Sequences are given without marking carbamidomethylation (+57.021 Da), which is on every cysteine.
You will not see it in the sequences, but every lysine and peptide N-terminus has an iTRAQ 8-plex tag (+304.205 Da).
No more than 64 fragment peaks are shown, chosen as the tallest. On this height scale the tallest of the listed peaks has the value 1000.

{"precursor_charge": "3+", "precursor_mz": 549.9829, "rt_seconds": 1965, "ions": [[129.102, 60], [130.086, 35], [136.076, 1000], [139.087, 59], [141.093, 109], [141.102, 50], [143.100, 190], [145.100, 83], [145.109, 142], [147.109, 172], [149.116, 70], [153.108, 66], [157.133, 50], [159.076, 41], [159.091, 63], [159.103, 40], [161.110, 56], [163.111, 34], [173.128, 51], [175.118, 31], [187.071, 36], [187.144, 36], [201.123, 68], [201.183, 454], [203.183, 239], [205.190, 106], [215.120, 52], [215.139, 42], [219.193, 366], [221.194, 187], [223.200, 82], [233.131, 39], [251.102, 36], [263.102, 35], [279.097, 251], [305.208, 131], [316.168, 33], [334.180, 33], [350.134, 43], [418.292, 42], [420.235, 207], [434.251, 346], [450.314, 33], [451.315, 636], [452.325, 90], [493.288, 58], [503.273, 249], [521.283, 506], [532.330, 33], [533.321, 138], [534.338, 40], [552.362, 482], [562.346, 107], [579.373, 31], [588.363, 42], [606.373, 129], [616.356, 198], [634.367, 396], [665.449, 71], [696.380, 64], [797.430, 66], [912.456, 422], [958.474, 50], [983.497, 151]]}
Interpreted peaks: {"y1": 451.32, "y2": 552.36, "y3": 665.45, "b1": 418.29, "b4": 797.43, "b6": 983.50, "int(YEG)": 350.13, "immonium Y": 136.08, "intact tag": 305.21}
Candidates:
  LSYEGELTK - 50%
  LSEYGELTK - 45%

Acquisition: The sample originates from Microcystis aeruginosa. Digestion protease: trypsin. The measurements used Q Exactive HF as the mass spectrometer and HCD for fragmentation.